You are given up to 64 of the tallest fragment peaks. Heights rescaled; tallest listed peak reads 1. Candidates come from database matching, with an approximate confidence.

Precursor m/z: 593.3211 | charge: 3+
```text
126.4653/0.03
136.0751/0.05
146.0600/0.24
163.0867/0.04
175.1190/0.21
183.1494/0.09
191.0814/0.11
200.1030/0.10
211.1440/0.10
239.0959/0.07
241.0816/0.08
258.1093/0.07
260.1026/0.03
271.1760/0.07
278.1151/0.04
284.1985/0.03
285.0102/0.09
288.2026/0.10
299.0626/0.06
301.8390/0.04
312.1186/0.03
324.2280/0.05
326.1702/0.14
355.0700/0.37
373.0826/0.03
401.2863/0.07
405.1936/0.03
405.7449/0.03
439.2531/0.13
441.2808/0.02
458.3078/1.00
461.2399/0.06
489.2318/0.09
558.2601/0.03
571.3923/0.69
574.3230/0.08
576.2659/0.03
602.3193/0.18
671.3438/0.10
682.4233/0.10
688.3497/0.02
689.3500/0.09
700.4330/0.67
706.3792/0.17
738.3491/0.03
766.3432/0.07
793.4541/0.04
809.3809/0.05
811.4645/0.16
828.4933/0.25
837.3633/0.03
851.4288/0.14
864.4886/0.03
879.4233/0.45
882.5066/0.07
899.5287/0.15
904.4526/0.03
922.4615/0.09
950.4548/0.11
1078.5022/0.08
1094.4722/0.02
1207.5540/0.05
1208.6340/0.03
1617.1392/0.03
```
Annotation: y1 175.1190; y2 288.2026; y3 401.2863; y4 458.3078; y5 571.3923; y6 700.4330; y7 828.4933; y8 899.5287; b2 211.1440; b3 324.2280; b4 439.2531; b5 602.3193; b6 689.3500; b7 879.4233; b8 950.4548; b10 1207.5540; y2-NH3 271.1760; y4-NH3 441.2808; y6-H2O 682.4233; y7-NH3 811.4645; y7-H2O++ 405.7449; y8-NH3 882.5066; b6-H2O 671.3438; a2 183.1494; a5 574.3230; a7 851.4288; a8 922.4615; int(AQ) 200.1030; int(QE) 258.1093; int(SW[Trp->Kynurenin]-H2O) 260.1026; int(SW[Trp->Kynurenin]) 278.1151; int(LGL) 284.1985; int(PID) 326.1702; int(PIDY) 489.2318; int(PIDYS) 576.2659; int(PIDYSW[Trp->Kynurenin]) 766.3432; immonium Y 136.0751
Call: IPIDYSW[Trp->Kynurenin]AQELGLIR, strong, 90%
PTMs: oxidation to kynurenine on W7
Chemical formula: C82H128N20O24
Theoretical neutral mass: 1776.9410 Da
Error: +0.2 ppm
Cleavages seen: 13 of 14
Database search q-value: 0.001
Source protein: ATP citrate synthase (acl1, A0A8S8ZNB4)
Protein's organism: Sordaria macrospora
Neutral mass: 1776.941 Da
Residues the ladder does not order: I1-P2

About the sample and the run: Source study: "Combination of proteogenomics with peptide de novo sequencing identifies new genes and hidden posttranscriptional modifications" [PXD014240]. The origin of the sample is Sordaria macrospora. Experimental condition: strain: R19027 (wild type); genotype: wild type; genome: PRJNA391581; material: mycelium; time: 7 days; medium: BMM liquid medium; method: trypsin digestion, pH 8. The digestion used trypsin.